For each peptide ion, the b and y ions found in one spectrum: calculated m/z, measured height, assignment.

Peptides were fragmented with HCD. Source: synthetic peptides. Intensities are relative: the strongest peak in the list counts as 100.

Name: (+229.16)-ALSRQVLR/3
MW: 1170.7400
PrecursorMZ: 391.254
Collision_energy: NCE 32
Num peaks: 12
175.12 100 y1
288.20 17 y2
301.21 23 b1
329.22 26 b4++
387.27 17 y3
393.25 26 b5++
414.29 23 b2
436.28 10 y7++
442.78 37 b6++
499.32 21 b7++
501.32 12 b3
515.33 24 y4

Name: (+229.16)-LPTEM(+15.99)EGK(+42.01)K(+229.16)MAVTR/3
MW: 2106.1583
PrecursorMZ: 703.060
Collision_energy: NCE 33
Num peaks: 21
175.12 29 y1
276.17 5 y2
343.25 100 b1
375.24 4 y3
446.27 5 y4
467.79 3 y6++
541.35 1 b3
552.84 3 y7++
577.31 5 y5
581.35 37 y8++
645.87 10 y9++
670.40 18 b4
719.39 9 y10++
765.93 4 b9++
831.45 4 b10++
834.44 2 y12++
866.97 4 b11++
882.96 49 y13++
916.51 6 b12++
946.48 3 b6
967.03 8 b13++

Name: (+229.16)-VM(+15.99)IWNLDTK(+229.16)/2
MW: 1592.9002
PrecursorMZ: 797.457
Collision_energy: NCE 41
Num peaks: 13
329.24 70 b1
376.28 37 y1
476.27 24 b2
477.32 100 y2
589.36 6 b3
592.35 25 y3
705.43 17 y4
775.44 3 b4
819.48 22 y5
889.48 3 b5
1005.56 19 y6
1117.59 2 b7
1118.64 6 y7

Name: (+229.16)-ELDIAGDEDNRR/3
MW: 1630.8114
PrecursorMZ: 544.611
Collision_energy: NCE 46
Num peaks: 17
166.11 1 y2++
175.12 33 y1
223.14 28 y3++
280.65 4 y4++
331.22 12 y2
345.17 10 y5++
359.21 29 b1
402.68 1 y6++
431.19 2 y7++
445.26 3 y3
466.71 3 y8++
472.30 16 b2
523.25 5 y9++
587.32 100 b3
700.41 8 b4
771.45 2 b5
943.49 1 b7

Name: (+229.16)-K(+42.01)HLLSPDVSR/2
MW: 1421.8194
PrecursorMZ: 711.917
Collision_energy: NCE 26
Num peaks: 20
175.12 30 y1
262.15 7 y2
361.22 100 y3
400.28 69 b1
425.77 5 b5++
512.28 7 y9++
531.81 20 b7++
537.33 33 b2
573.30 14 y5
581.35 6 b8++
650.42 33 b3
660.33 22 y6
763.50 30 b4
773.42 28 y7
850.53 21 b5
886.50 26 y8
1023.56 59 y9
1062.61 55 b7
1161.68 6 b8
1248.71 5 b9

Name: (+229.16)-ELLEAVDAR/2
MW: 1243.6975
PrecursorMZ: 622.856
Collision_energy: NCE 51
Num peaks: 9
175.12 58 y1
246.16 100 y2
359.21 65 b1
361.18 2 y3
472.30 40 b2
531.29 3 y5
585.38 25 b3
714.42 23 b4
785.46 4 b5

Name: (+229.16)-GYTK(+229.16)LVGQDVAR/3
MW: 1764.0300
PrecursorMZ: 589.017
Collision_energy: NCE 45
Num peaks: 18
175.12 100 y1
246.16 11 y2
287.19 18 b1
345.22 75 y3
450.26 14 b2
454.78 34 b4++
460.25 6 y4
511.33 39 b5++
551.30 11 b3
560.86 17 b6++
589.37 21 b7++
645.33 20 y6
653.40 8 b8++
658.40 4 y10++
710.91 33 b9++
744.40 14 y7
795.97 3 b11++
857.48 7 y8